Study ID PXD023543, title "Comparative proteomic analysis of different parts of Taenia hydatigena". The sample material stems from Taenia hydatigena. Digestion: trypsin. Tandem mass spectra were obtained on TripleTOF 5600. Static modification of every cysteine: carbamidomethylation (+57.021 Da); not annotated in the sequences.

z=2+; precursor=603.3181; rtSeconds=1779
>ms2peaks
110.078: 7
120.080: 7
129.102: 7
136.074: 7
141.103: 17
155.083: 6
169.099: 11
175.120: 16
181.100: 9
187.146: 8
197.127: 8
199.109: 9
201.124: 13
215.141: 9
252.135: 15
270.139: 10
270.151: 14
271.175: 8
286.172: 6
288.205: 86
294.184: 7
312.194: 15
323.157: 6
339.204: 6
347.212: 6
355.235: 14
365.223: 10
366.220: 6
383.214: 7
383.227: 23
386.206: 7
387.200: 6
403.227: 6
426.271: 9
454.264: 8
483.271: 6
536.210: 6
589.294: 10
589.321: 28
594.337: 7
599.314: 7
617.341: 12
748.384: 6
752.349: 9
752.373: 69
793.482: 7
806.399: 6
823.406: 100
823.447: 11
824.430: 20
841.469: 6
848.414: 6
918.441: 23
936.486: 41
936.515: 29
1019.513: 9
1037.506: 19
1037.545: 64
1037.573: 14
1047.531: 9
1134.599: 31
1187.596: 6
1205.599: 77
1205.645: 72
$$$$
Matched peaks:
175.12 → y1
288.21 → y2
403.23 → y3
752.37 → y5
823.41 → y6
936.49 → y7
1037.55 → y8
1134.60 → y9
169.10 → b2
383.23 → b4
454.26 → b5
617.34 → b6
918.44 → b8
271.18 → y2-NH3
386.21 → y3-NH3
806.40 → y6-NH3
1019.51 → y8-H2O
252.14 → b3-H2O
365.22 → b4-H2O
599.31 → b6-H2O
141.10 → a2
355.24 → a4
426.27 → a5
181.10 → int(PT-H2O)
187.15 → int(TL-CO)
199.11 → int(PT)
215.14 → int(TL)
294.18 → int(PTL-H2O)
312.19 → int(PTL)
136.07 → imm(Y)
Likeliest peptide: APTLAYWDIR, confident, 99%
PTMs: none
Chemical formula: C57H84N14O15
Theoretical neutral mass: 1204.6241 Da
Precursor error: -2.0 ppm
Bonds covered: 9 of 9
Neutral mass: 1204.622 Da
Residues whose order the peaks leave open: none